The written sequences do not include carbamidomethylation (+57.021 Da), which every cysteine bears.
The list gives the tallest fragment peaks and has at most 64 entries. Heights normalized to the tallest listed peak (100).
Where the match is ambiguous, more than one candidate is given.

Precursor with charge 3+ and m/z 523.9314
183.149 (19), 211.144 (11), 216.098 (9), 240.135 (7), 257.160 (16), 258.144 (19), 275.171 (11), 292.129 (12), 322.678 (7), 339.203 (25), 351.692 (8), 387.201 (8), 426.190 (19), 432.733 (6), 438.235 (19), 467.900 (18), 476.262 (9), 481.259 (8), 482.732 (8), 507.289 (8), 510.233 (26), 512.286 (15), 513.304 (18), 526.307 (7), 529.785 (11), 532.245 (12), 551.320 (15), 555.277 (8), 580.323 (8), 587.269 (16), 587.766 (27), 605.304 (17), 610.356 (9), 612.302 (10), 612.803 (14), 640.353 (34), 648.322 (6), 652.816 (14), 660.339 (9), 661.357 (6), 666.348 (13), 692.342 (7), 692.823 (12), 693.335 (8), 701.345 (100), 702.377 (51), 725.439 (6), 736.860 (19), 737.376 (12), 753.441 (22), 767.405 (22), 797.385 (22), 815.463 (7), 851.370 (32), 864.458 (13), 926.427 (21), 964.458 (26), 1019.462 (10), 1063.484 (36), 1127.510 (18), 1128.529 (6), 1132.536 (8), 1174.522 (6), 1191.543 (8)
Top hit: PAPLQHQ[+0.9840]MDIYQK
ID confidence: high, 99%
Mods: deamidation on Q7 | Molecular formula: C70H108N18O21S | Theoretical neutral mass: 1568.7657 Da | Precursor mass error: +4.2 ppm | Source protein: Transketolase (TKT, P29401) | Protein positions: 192-204 | Taxon: Homo sapiens | Measured neutral mass: 1568.772 Da
Peak assignments:
183.149 19 int. PL-CO
211.144 11 int. PL
216.098 9 ?
240.135 7 ?
257.160 16 y2-H2O
258.144 19 y2-NH3
275.171 11 y2
292.129 12 int. YQ
322.678 7 b6++
339.203 25 int. PLQ
351.692 8 ?
387.201 8 b7++
426.190 19 ?
432.733 6 ?
438.235 19 y3
467.900 18 y11+++
476.262 9 int. PLQH
481.259 8 ?
482.732 8 ?
507.289 8 b5
510.233 26 b9++
512.286 15 ?
513.304 18 ?
526.307 7 ?
529.785 11 ?
532.245 12 y8++
551.320 15 y4
555.277 8 ?
580.323 8 ?
587.269 16 y9-H2O++
587.766 27 y9-NH3++
605.304 17 int. PLQHQ[+0.9840]
610.356 9 ?
612.302 10 ?
612.803 14 ?
640.353 34 ?
648.322 6 ?
652.816 14 y10++
660.339 9 ?
661.357 6 ?
666.348 13 y5
692.342 7 y11-H2O++
692.823 12 y11-NH3++
693.335 8 ?
701.345 100 y11++
702.377 51 ?
725.439 6 ?
736.860 19 y12++
737.376 12 ?
753.441 22 ?
767.405 22 ?
797.385 22 y6
815.463 7 ?
851.370 32 ?
864.458 13 ?
926.427 21 y7
964.458 26 ?
1019.462 10 b9
1063.484 36 y8
1127.510 18 ?
1128.529 6 ?
1132.536 8 b10
1174.522 6 y9-NH3
1191.543 8 y9

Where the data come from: The sample was taken from Homo sapiens. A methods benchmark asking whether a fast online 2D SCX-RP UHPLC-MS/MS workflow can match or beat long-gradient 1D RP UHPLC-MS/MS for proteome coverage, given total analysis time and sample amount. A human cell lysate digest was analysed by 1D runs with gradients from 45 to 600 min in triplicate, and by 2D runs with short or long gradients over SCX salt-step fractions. The sample: run type: fraction series; material: cell lysate tryptic digest; method: 2D SCX-RP UHPLC-MS/MS, long gradients; fraction: SCX 100 mM salt step. Fragment ions were generated by HCD.